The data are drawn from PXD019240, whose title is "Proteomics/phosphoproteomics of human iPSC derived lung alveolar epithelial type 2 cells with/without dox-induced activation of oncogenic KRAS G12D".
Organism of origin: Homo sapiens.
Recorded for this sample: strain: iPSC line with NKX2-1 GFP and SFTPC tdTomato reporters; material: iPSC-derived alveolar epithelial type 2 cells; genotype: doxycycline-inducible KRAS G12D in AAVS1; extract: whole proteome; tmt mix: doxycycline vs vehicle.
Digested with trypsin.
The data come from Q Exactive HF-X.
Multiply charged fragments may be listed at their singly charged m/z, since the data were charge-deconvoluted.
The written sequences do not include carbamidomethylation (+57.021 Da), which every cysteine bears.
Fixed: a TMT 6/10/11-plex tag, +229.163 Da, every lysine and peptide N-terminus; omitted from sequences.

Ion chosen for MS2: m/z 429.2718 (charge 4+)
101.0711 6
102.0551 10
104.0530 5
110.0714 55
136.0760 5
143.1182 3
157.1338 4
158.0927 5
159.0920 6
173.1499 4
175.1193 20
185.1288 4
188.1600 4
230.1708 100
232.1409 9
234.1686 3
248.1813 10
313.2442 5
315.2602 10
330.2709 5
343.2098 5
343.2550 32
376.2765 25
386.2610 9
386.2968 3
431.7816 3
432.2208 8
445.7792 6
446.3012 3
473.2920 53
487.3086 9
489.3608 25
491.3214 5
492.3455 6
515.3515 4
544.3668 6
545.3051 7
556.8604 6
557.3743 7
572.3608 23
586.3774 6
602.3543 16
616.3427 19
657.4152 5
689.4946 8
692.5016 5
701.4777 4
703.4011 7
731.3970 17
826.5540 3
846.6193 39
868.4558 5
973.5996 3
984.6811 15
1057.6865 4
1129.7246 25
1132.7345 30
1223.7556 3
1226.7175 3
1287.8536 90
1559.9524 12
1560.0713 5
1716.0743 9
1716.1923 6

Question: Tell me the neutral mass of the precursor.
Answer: Mass (neutral) 1713.058 Da, computed as (m/z − 1.00728) × 4.

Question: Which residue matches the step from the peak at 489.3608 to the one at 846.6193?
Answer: A residue mass of 357.2579, that of lysine (K) with a TMT 6/10/11-plex tag, matches the observed gap of 357.2585.

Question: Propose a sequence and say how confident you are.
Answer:
- LMQEHKLK: 0.99

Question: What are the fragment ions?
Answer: 230.1708 cleaved tag; 110.0714 imm. H; 846.6193 y3; 343.2550 b1; 376.2765 y1; 489.3608 y2; 731.3970 b4; 602.3543 b3; 315.2602 a1; 102.0551 imm. E; 703.4011 a4; 101.0711 imm. Q; 556.8604 y5 2+; 492.3455 y4 2+; 868.4558 b5; 104.0530 imm. M; 446.3012 a2; 1223.7556 y6-NH3

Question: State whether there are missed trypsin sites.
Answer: The peptide has 1, after K6.

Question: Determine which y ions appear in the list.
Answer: y1, y2, y3, y4 and y5.